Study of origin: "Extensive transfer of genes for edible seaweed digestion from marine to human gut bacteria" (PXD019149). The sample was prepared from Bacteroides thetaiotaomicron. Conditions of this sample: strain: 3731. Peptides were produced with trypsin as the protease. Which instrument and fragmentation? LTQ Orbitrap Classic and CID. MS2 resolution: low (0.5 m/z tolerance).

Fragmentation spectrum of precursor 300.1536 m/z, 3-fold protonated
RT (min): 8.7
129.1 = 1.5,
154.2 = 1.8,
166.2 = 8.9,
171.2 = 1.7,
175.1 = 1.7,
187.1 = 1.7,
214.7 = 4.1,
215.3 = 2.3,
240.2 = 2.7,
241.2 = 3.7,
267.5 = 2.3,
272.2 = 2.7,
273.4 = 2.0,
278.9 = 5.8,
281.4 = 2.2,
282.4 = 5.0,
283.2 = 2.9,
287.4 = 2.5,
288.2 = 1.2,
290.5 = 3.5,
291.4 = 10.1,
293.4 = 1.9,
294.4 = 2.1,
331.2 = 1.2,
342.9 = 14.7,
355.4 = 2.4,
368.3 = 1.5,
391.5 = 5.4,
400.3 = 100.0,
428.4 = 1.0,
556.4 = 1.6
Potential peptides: {"VDKFM(+15.99)SR": "leaning"}
Identified fragments:
- 400.3: y6²⁺
- 342.9: y5²⁺ or b3